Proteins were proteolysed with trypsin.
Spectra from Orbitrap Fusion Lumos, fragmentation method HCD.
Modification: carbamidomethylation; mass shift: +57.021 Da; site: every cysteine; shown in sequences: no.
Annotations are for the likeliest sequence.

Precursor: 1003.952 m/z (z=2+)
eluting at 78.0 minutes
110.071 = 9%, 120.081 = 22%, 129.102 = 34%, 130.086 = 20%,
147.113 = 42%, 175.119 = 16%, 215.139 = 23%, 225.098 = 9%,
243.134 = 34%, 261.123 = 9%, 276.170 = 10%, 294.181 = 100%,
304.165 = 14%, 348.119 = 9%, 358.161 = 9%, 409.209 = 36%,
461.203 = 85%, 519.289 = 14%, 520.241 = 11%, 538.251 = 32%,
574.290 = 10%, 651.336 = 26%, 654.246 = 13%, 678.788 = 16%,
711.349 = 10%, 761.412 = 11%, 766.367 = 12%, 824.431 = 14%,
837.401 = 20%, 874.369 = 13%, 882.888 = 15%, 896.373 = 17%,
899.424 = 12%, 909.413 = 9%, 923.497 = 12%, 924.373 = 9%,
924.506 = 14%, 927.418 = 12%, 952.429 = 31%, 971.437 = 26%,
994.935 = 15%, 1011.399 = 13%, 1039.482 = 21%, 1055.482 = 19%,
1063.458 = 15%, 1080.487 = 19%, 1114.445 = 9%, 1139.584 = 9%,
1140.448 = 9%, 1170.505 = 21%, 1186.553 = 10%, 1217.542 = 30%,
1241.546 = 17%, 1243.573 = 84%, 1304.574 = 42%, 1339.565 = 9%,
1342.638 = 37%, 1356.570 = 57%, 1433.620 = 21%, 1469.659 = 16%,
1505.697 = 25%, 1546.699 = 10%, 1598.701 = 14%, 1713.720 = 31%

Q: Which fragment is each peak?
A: 110.07 = imm(H), 120.08 = imm(F), 129.10 = y1-H2O, 130.09 = y1-NH3, 147.11 = y1, 215.14 = a2, 225.10 = int SH, 243.13 = b2, 276.17 = y2-H2O, 294.18 = y2, 348.12 = int EW[Dioxidation], 358.16 = int DIE, 409.21 = y3, 461.20 = b3, 520.24 = y4-H2O, 538.25 = y4, 574.29 = b4, 651.34 = y5, 678.79 = b11^2, 766.37 = y6, 837.40 = y7, 874.37 = y14-NH3^2, 882.89 = y14^2, 899.42 = a7, 909.41 = b7-H2O, 927.42 = b7, 952.43 = y8, 1055.48 = b8, 1063.46 = y9-NH3, 1080.49 = y9, 1170.51 = b9, 1217.54 = y10, 1241.55 = b10, 1304.57 = y11, 1356.57 = b11, 1433.62 = y12, 1469.66 = b12, 1546.70 = y13, 1598.70 = b13, 1713.72 = b14

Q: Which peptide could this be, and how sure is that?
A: IEW[Dioxidation]LESHQDADIEDFK
Conf.: fairly confident, 90%

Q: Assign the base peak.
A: The ion at m/z 294.181 is y2, corresponding to the last 2 residues (FK), charge 1+.